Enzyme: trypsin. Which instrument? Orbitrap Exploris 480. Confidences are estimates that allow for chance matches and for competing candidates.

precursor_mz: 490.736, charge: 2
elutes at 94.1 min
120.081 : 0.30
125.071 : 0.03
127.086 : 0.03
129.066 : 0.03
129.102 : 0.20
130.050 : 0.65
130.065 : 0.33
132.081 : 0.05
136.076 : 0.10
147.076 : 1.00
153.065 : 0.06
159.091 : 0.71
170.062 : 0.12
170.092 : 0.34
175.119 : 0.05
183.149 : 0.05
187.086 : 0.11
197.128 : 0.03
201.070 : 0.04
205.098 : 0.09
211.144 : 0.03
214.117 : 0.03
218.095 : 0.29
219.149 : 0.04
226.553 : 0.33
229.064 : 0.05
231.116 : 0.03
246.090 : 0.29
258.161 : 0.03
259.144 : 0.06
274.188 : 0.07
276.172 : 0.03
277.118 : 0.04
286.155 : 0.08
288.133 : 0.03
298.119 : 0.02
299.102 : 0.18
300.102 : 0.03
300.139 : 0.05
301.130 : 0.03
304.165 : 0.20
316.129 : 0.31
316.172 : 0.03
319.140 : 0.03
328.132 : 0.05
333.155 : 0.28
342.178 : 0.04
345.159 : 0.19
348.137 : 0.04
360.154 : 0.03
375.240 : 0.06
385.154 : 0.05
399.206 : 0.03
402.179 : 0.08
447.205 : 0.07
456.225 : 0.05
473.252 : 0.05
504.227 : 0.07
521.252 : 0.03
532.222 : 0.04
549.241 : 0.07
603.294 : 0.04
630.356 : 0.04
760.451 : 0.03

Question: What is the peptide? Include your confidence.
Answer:
#1 NMVGFVWQ (confidence 99%)

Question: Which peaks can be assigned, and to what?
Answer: 120.08 is Imm-F, 129.07 is y1-H2O, 130.05 is y1-NH3, 147.08 is y1, 159.09 is Imm-W, 205.10 is int GF, 218.10 is a2, 229.06 is b2-NH3, 231.12 is int MV, 246.09 is b2, 258.16 is int VW-CO, 286.16 is int VW, 304.17 is int VGF, 316.13 is y2-NH3, 328.13 is b3-NH3, 333.16 is y2, 345.16 is b3, 385.15 is b4-NH3, 402.18 is b4, 532.22 is b5-NH3